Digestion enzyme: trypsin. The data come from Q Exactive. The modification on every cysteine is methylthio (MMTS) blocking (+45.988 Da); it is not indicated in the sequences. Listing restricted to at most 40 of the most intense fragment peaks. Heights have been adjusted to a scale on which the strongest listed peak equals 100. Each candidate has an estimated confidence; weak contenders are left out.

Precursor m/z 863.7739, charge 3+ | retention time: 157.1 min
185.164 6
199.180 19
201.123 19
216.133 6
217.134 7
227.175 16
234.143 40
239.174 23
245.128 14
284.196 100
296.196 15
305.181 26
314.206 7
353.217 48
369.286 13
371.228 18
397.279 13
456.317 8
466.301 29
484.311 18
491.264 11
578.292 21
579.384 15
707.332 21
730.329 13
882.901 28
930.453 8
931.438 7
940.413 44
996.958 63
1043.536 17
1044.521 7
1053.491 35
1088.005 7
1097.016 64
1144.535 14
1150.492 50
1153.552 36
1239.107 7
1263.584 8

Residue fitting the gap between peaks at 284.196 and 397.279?
That is a gap of 113.083, so it matches leucine or isoleucine (L/I) (residue mass 113.084).

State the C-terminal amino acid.
The residue is lysine (K).

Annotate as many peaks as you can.
234.143: y2 +SK; 305.181: y3 +A; 491.264: y4 +W; 578.292: y5 +S; 707.332: y6 +E; 1150.492: y11; 1263.584: y12 +L; 882.901: y16(2+); 940.413: y17(2+) +D; 996.958: y18(2+) +L; 1053.491: y19(2+) +L; 1097.016: y20(2+) +S; 1153.552: y21(2+) +L; 284.196: b3 +LGI; 397.279: b4 +L; 484.311: b5 +S; 216.133: y2-H2O; 1088.005: y20-H2O(2+); 466.301: b5-H2O; 579.384: b6-H2O; 369.286: a4; 456.317: a5; 199.180: int. IL-CO; 201.123: int. LS; 227.175: int. IL; 296.196: int. ILS-H2O; 314.206: int. ILS; 371.228: int. GILS

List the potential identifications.
LGILSLLDEESRLPSGSDESWASK 0.99

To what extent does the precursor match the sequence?
+1.1 ppm, based on a calculated m/z of 863.7729.

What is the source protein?
Myosin-4 (MYO4, P32492), residues 515 to 538.

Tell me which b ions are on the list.
b3, b4 and b5.